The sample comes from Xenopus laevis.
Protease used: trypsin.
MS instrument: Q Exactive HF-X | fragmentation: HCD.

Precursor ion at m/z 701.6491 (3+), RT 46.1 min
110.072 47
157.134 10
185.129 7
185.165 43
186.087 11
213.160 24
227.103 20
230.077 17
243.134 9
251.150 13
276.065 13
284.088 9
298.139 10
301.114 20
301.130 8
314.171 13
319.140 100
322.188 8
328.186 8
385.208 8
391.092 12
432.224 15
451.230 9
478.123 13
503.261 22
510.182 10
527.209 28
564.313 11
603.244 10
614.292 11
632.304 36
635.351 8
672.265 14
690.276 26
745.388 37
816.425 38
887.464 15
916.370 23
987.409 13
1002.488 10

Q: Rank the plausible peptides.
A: IVDC[Carbamidomethyl]DSPEANDAALEALHY
Confidence in the match: high, 99%
Not ruled out: none found

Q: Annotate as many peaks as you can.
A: y2 at 319.14; Imm-H at 110.07; a2 at 185.17; y7 at 816.43; y6 at 745.39; y5 at 632.30; internal PEAND at 527.21; b6 at 690.28; b2 at 213.16; b8 at 916.37; y4 at 503.26; internal PE at 227.10; internal AND at 301.11; internal ND at 230.08; y3 at 432.22; y8 at 887.46; b6-H2O at 672.27; internal DC[Carbamidomethyl]DS at 478.12; b9 at 987.41; internal DC[Carbamidomethyl] at 276.07; internal LH at 251.15; internal ALE at 314.17; internal DC[Carbamidomethyl]D at 391.09; y5-H2O at 614.29; internal AN at 186.09; internal AL-CO at 157.13; b5 at 603.24; internal PEA at 298.14; y9 at 1002.49; internal EALH at 451.23; internal LE at 243.13; internal ALH at 322.19; y2-H2O at 301.13; internal AALE at 385.21; b3 at 328.19; internal AL at 185.13

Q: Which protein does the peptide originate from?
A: Cystatin fetuin-A-type domain-containing protein (XELAEV_18029649mg, A0A974CTW0), residues 45 to 63 (shared; other genes: 1).

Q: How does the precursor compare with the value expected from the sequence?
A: A theoretical m/z of 701.6494 puts the error at -0.4 ppm.